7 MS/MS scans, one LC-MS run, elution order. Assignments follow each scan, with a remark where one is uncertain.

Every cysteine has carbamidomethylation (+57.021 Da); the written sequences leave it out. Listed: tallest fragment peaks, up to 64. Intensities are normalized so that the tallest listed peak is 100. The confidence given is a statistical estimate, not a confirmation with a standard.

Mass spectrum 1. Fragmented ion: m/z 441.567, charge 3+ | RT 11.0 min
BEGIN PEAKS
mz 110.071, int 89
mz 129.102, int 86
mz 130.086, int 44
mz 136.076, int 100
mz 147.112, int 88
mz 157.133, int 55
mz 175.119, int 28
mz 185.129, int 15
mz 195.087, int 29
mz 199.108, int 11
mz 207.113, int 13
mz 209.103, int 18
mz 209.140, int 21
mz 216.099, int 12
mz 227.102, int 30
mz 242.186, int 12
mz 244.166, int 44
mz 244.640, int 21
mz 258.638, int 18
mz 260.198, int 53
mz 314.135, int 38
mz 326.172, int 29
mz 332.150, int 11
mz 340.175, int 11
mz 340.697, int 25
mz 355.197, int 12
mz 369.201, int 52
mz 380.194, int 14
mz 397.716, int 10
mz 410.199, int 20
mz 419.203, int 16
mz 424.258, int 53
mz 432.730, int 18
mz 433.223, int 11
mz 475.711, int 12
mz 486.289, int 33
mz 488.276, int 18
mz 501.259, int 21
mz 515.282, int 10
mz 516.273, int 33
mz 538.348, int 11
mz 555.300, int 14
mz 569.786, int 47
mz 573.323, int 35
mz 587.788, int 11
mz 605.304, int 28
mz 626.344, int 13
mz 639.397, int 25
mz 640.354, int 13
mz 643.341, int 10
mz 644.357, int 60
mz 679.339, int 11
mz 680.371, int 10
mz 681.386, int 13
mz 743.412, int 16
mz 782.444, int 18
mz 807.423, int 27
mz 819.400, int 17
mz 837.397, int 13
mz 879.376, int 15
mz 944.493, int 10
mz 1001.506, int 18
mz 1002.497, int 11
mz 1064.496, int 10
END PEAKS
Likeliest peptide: LAHGHYASPEIK
Est. probability: 99%
Mods: none | Elemental formula: C60H91N17O17 | Theoretical neutral mass: 1321.6779 Da
Fragment matches: 110.071 = imm H; 129.102 = y1-H2O; 130.086 = y1-NH3; 136.076 = imm Y; 147.112 = y1; 157.133 = a2; 185.129 = b2; 195.087 = int. HG; 199.108 = int. PE-CO; 209.103 = int. AH; 227.102 = int. PE; 242.186 = y2-H2O; 258.638 = b5^2; 260.198 = y2; 314.135 = int. SPE; 332.150 = int. HGH; 340.175 = b6^2; 380.194 = y10^3; 410.199 = b8-H2O^2; 419.203 = b8^2; 486.289 = y4; 488.276 = a5; 501.259 = y9^2; 516.273 = b5; 569.786 = y10^2; 573.323 = y5; 605.304 = y11^2; 626.344 = y6-H2O; 644.357 = y6; 679.339 = b6; 807.423 = y7; 819.400 = b8-H2O; 837.397 = b8; 944.493 = y8; 1001.506 = y9

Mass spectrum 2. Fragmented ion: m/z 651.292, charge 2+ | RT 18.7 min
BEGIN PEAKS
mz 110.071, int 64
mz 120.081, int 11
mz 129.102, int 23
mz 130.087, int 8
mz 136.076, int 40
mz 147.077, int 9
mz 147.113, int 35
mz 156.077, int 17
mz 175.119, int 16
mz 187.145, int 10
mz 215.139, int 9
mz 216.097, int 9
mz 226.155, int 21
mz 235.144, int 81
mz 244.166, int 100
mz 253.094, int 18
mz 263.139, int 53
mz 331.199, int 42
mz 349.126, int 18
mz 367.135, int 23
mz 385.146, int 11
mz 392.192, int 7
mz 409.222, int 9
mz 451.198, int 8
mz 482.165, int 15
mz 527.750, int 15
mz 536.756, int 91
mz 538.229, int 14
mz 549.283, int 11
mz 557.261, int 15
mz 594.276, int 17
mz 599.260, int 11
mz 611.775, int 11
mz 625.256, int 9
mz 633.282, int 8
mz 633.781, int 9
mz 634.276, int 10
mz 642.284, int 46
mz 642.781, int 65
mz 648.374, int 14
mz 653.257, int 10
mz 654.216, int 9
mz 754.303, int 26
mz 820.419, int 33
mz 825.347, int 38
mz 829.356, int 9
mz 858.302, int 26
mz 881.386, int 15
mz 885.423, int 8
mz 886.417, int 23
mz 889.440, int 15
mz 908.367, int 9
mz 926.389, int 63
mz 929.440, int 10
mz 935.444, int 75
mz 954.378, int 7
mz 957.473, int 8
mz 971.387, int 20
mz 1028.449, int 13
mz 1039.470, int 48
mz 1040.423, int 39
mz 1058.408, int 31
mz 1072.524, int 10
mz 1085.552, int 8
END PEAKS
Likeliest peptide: NDHN[+0.9840]GDGFISPK
Est. probability: 99%
Mods: deamidation on N4 | Elemental formula: C55H80N16O21 | Theoretical neutral mass: 1300.5684 Da
Fragment matches: 110.071 = imm H; 120.081 = imm F; 129.102 = y1-H2O; 130.087 = y1-NH3; 147.113 = y1; 226.155 = y2-H2O; 244.166 = y2; 253.094 = int. DH; 331.199 = y3; 349.126 = b3-H2O; 367.135 = b3; 482.165 = b4; 527.750 = y10-H2O^2; 536.756 = y10^2; 594.276 = y11^2; 642.284 = p-H2O^2; 642.781 = p-NH3^2; 648.374 = y6; 654.216 = b6; 820.419 = y8; 858.302 = b8; 935.444 = y9; 971.387 = b9; 1040.423 = b10-H2O; 1058.408 = b10; 1072.524 = y10

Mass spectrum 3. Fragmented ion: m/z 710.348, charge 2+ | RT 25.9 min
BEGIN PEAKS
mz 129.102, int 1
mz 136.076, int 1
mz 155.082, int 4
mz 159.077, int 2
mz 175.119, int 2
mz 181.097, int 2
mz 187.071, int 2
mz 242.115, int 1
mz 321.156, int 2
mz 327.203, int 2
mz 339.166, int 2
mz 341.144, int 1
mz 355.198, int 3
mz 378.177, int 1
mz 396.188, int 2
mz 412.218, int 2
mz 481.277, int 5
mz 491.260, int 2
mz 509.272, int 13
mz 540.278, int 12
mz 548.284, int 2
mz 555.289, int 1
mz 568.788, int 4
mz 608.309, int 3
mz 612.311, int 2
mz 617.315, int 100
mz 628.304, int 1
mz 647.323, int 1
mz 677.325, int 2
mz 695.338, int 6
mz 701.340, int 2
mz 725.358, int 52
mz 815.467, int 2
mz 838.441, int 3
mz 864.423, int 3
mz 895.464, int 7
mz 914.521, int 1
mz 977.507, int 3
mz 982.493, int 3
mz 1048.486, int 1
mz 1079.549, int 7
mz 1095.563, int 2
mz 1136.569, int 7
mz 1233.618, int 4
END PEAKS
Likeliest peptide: GEPGPSGLP[+15.9949]GPPGER
Est. probability: 70%
Fragment matches: 155.082 = int. PG; 159.077 = a2; 175.119 = y1; 187.071 = b2; 242.115 = int. GPS; 339.166 = int. PGPS; 341.144 = b4; 355.198 = int. PSGL; 396.188 = int. PGPSG; 509.272 = int. PGPSGL; 540.278 = y11^2; 555.289 = y5; 568.788 = y12^2; 608.309 = y13-H2O^2; 612.311 = y6; 617.315 = y13^2; 677.325 = b8-H2O; 695.338 = b8; 701.340 = p-H2O^2; 725.358 = y7; 838.441 = y8; 895.464 = y9; 982.493 = y10; 1079.549 = y11; 1136.569 = y12; 1233.618 = y13

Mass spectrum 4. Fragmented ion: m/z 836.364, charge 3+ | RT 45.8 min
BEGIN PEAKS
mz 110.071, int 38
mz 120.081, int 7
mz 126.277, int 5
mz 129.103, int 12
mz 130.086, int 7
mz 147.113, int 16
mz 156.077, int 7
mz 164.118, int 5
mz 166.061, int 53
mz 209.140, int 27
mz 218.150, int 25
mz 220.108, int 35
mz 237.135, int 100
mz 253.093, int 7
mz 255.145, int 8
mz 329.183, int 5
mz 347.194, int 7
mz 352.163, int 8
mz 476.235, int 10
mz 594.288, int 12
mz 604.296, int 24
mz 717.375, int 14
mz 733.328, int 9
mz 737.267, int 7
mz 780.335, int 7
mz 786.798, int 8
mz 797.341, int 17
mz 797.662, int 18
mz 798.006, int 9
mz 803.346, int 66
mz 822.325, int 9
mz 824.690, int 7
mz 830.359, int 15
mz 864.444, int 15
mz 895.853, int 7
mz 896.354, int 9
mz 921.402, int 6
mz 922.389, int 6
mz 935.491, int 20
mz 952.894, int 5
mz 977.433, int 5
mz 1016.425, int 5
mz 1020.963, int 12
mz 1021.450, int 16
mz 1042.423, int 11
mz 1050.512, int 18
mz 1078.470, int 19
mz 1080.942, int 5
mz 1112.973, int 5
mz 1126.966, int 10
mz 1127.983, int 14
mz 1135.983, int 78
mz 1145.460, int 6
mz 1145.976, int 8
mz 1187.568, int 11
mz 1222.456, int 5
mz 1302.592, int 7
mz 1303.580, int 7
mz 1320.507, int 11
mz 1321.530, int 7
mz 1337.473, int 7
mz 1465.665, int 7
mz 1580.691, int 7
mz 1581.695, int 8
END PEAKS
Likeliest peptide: VHN[+0.9840]DAQNFDYDHDAFLGAEEAK
Est. probability: 98%
Mods: deamidation on N3 | Elemental formula: C109H151N29O40 | Theoretical neutral mass: 2506.0673 Da
Fragment matches: 110.071 = imm H; 120.081 = imm F; 129.103 = y1-H2O; 130.086 = y1-NH3; 147.113 = y1; 209.140 = a2; 218.150 = y2; 237.135 = b2; 253.093 = int. HN[+0.9840]; 329.183 = y3-H2O; 347.194 = y3; 352.163 = b3; 476.235 = y4; 594.288 = y11^2; 604.296 = y6; 717.375 = y7; 733.328 = y13^2; 780.335 = b7; 786.798 = b13^2; 803.346 = y21^3; 822.325 = b14^2; 830.359 = p-H2O^3; 864.444 = y8; 895.853 = b15^2; 896.354 = b15^2 isotope; 921.402 = y16^2; 935.491 = y9; 1016.425 = b18^2; 1020.963 = y18^2; 1042.423 = b9; 1050.512 = y10; 1078.470 = y19^2; 1080.942 = b19^2; 1126.966 = y20-H2O^2; 1135.983 = y20^2; 1145.460 = b20^2; 1187.568 = y11; 1302.592 = y12; 1320.507 = b11; 1465.665 = y13; 1580.691 = y14; 1581.695 = y14 isotope

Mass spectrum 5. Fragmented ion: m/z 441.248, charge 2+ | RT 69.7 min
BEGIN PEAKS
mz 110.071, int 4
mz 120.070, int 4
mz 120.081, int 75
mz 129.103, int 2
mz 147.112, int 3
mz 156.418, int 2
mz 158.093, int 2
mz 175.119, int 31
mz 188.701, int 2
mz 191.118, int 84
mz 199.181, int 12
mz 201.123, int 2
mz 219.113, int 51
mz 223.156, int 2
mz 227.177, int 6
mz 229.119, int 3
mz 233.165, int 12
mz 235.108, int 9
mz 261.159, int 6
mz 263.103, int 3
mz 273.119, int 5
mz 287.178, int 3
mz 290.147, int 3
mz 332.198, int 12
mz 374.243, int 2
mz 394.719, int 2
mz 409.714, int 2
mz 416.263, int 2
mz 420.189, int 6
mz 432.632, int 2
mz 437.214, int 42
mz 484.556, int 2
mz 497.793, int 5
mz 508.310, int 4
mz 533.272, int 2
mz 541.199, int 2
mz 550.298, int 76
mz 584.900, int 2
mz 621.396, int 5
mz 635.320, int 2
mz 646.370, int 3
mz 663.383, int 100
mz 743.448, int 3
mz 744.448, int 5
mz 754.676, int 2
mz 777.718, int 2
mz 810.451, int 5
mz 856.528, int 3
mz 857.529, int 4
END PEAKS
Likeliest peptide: AFLLFDR
Est. probability: 99%
Mods: none | Elemental formula: C43H64N10O10 | Theoretical neutral mass: 880.4807 Da
Fragment matches: 120.081 = imm F; 158.093 = y1-NH3; 175.119 = y1; 191.118 = a2; 199.181 = int. LL-CO; 219.113 = b2; 227.177 = int. LL; 233.165 = int. FL-CO; 235.108 = int. FD-CO; 261.159 = int. FL; 263.103 = int. FD; 273.119 = y2-NH3; 290.147 = y2; 332.198 = b3; 374.243 = int. FLL; 420.189 = y3-NH3; 437.214 = y3; 533.272 = y4-NH3; 550.298 = y4; 663.383 = y5; 810.451 = y6

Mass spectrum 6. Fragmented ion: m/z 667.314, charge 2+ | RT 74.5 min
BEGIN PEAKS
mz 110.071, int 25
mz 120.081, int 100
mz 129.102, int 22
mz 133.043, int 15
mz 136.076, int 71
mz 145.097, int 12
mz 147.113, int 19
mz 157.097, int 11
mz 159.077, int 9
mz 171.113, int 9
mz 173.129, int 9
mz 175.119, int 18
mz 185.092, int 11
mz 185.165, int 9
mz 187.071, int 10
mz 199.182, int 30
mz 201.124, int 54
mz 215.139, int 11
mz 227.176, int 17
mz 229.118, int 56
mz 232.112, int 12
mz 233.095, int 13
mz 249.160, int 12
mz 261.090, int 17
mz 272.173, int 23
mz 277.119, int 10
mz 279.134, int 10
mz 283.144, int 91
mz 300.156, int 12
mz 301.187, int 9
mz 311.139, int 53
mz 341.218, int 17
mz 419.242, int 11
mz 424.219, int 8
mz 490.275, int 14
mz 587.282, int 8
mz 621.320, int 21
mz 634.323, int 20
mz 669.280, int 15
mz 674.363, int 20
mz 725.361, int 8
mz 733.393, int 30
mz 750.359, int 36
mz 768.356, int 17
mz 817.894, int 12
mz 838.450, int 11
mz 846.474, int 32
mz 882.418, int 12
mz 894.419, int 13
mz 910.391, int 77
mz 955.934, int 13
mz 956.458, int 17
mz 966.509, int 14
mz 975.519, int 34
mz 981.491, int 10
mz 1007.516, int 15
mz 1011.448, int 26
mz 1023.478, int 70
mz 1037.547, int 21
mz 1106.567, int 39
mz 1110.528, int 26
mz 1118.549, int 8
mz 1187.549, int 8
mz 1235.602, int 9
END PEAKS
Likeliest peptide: FYLCEMAFPR
Est. probability: 90%
Mods: only the fixed ones | Elemental formula: C62H88N14O15S2 | Theoretical neutral mass: 1332.5995 Da
Fragment matches: 120.081 = imm F; 133.043 = imm C(cam); 136.076 = imm Y; 175.119 = y1; 233.095 = int. EM-CO; 261.090 = int. EM; 272.173 = y2; 283.144 = a2; 311.139 = b2; 419.242 = y3; 424.219 = b3; 490.275 = y4; 621.320 = y5; 750.359 = y6; 910.391 = y7; 1023.478 = y8

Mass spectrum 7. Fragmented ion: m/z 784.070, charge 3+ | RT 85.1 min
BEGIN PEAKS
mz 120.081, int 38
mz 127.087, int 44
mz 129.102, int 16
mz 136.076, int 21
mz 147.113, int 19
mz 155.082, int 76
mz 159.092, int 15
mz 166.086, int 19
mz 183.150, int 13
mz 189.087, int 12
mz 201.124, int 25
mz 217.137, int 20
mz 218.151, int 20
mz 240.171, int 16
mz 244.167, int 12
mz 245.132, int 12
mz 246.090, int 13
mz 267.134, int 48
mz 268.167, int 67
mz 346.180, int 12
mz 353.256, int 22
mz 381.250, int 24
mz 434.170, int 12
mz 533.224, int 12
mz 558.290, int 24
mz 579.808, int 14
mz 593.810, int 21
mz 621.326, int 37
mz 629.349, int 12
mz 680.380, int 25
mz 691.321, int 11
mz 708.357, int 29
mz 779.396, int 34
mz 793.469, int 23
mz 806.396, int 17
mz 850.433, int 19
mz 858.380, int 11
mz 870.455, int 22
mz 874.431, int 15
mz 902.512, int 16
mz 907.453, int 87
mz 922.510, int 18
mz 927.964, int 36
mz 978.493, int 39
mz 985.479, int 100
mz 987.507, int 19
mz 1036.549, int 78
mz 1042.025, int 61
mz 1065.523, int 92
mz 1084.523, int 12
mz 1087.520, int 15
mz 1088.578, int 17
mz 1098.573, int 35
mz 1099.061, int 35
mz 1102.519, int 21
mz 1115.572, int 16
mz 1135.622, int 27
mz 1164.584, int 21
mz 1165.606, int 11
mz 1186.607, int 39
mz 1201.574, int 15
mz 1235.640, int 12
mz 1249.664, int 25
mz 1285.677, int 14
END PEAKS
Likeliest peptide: GPLLDDGALLQAVSAGAASPEFTK with a sodium ion in place of a proton (+21.982 Da); the site is not settled
Est. probability: 90%
Fragment matches: 120.081 = imm F; 127.087 = a2; 129.102 = y1-H2O; 147.113 = y1; 155.082 = b2; 240.171 = a3; 268.167 = b3; 353.256 = a4; 381.250 = b4; 621.326 = y5; 708.357 = y6; 779.396 = y7; 850.433 = y8; 874.431 = b9; 907.453 = y9; 927.964 = y19^2; 978.493 = y10; 985.479 = y20^2; 987.507 = b10; 1042.025 = y21^2; 1065.523 = y11; 1098.573 = y22^2; 1115.572 = b11; 1164.584 = y12; 1186.607 = b12; 1235.640 = y13; 1285.677 = b13

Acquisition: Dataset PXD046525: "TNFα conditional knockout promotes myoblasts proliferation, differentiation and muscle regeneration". Sample source (organism): Mus musculus. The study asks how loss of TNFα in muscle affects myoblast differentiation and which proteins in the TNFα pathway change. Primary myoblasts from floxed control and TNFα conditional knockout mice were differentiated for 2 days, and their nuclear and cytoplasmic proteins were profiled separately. Experimental condition: material: primary myoblasts; genotype: floxed control (Tnf flox); time: 2 days differentiation; extract: nuclear protein fraction. Digestion: trypsin. Instrument = Orbitrap Exploris 480; fragmentation = HCD.